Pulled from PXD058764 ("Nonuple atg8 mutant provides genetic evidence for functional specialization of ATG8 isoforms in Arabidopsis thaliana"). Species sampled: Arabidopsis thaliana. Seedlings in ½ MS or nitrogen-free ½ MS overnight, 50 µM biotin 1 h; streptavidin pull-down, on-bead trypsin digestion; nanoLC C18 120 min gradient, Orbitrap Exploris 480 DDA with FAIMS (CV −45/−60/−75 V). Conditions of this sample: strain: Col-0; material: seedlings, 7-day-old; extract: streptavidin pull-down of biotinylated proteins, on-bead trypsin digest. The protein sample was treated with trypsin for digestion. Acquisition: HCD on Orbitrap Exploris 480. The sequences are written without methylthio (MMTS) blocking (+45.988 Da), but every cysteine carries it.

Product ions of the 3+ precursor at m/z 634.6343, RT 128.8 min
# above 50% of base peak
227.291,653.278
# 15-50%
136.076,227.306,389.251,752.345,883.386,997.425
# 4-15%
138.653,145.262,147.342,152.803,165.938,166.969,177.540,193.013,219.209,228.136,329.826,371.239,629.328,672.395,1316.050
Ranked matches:
1. IGSNVSAYINMVCDTLR [very likely]
Modifications: only the fixed ones; Chemical formula: C79H132N22O26S3; Calculated monoisotopic mass: 1900.8845 Da; Precursor error: -1.8 ppm; Share of listed intensity explained: 52%; Bond coverage: 6 of 16; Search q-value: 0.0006; Neutral mass: 1900.881 Da
Assigned peaks: 136.076 [Imm-Y], 228.136 [internal IN], 371.239 [y3-H2O], 389.251 [y3], 629.328 [b7], 653.278 [y5], 752.345 [y6], 883.386 [y7], 997.425 [y8]